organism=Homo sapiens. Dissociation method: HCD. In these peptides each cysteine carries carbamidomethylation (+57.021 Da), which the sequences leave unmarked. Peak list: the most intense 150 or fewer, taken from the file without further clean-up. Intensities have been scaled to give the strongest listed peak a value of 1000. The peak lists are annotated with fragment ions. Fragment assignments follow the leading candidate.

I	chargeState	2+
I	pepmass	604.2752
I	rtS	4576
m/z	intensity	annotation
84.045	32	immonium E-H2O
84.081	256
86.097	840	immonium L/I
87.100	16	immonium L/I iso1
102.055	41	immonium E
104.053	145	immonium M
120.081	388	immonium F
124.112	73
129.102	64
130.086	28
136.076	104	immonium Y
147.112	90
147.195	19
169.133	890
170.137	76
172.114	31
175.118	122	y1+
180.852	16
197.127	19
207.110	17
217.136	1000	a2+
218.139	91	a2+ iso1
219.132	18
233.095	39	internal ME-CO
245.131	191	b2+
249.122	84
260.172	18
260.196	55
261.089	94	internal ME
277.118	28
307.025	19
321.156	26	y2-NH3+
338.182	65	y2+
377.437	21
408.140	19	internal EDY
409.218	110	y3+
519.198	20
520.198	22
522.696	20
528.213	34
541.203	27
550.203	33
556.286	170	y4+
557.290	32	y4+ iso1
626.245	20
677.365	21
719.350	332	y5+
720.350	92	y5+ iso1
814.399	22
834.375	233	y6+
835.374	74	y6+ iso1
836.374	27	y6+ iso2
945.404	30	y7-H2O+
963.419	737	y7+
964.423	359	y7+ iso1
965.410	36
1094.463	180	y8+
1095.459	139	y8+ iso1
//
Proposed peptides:
1) IMEDYFAYR [99%]
Error: -1.7 ppm; Source protein: SWI/SNF-related matrix-associated actin-dependent regulator of chromatin subfamily A member 4 (SMARCA4, P51532); Protein positions: 1111-1119; Taxon: Homo sapiens; Neutral mass: 1206.536 Da